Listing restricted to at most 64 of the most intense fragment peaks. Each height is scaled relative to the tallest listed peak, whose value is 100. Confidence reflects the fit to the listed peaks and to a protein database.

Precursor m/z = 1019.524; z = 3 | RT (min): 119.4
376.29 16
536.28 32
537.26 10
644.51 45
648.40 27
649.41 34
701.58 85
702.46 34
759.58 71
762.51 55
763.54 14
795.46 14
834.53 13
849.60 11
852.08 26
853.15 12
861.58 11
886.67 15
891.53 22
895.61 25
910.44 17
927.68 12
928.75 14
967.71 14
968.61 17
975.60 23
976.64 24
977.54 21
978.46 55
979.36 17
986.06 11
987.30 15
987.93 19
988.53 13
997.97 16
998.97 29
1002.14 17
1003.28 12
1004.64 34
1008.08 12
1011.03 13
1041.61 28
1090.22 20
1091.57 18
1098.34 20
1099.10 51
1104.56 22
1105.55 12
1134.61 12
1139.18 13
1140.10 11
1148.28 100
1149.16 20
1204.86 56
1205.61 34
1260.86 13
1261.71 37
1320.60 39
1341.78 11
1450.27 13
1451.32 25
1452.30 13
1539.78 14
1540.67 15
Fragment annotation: y1 +K[TMT6plex] 376.29, y2 +C[Carbamidomethyl] 536.28, y3 +I 649.41, y4 +L 762.51, y5 +V 861.58, y6 +N 975.60, y11 1539.78, b3 +[TMT6plex]-FS[Formyl]K[TMT6plex] 849.60, b7++ 644.51, b9++ +DD 759.58, b11++ +AN 852.08, b12++ +S 895.61, b14++ +YE 1041.61, b16++ +NV 1148.28, b17++ +L 1204.86, b12-H2O++ 886.67, b16-H2O++ 1139.18, y7 or y17++ 1104.56, y2 iso1 537.26, y4 iso1 763.54, y11 iso1 1540.67
Peptide candidates:
1. [TMT6plex]-FS[Formyl]K[TMT6plex]PPEDDDANSYENVLIC[Carbamidomethyl]K[TMT6plex] (good, 85%)
2. something unlisted (speculative, 15%)
Modified residues: a TMT 6/10/11-plex tag on the N-terminus, formylation on S2, a TMT 6/10/11-plex tag on K3, carbamidomethylation on C19 and a TMT 6/10/11-plex tag on K20 | Protein match: Linker for activation of T-cells family member 2 (LAT2, Q9GZY6) | Taxon: Homo sapiens | Neutral mass: 3055.550 Da | Residues whose order the peaks leave open: F1-K3, P4-D7, A10-N11, Y13-E14

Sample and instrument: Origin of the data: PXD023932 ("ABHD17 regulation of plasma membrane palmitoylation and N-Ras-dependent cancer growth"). organism=Homo sapiens. Conditions of this sample: strain: OCI-AML3; material: cells. Cleaved with trypsin. The experiment used CID for fragmentation. Fragment m/z values are accurate only to about 0.5.